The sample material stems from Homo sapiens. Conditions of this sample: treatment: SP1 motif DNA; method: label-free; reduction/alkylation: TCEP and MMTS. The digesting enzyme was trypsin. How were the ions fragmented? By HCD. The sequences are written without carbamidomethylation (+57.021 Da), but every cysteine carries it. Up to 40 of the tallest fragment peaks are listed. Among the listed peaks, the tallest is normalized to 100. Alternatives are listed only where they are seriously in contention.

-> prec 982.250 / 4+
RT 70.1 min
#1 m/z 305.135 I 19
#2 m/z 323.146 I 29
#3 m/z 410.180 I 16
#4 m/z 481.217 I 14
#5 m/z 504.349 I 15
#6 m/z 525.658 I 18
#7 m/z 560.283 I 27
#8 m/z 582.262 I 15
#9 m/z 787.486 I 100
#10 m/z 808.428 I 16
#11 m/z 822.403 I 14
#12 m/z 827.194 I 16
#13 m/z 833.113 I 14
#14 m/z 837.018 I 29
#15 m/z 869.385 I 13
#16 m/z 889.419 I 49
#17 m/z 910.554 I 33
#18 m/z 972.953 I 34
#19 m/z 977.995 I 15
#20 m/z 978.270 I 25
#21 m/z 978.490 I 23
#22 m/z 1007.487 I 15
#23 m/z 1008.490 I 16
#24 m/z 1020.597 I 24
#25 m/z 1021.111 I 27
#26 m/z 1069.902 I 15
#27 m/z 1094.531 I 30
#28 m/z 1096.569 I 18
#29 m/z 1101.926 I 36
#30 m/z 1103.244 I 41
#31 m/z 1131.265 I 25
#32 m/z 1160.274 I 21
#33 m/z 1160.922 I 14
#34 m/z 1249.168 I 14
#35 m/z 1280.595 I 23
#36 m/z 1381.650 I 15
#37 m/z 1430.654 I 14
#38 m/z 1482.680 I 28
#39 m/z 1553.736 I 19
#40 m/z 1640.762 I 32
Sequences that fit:
1. EN[Deamidated]GFSSPPQIKDEPEDDGYFVPPKEDIKPLKRPR, probability 50%
2. ENGFSSPPQ[Deamidated]IKDEPEDDGYFVPPKEDIKPLKRPR, probability 5%
Too few site-determining ions to place the modification firmly.
Matched peaks, taking the likeliest candidate:
504.349  y8²⁺
787.486  y13²⁺
837.018  y14²⁺
910.554  y15²⁺
1020.597  y17²⁺
1101.926  y28³⁺
1430.654  b13
977.995  precursor-NH3⁴⁺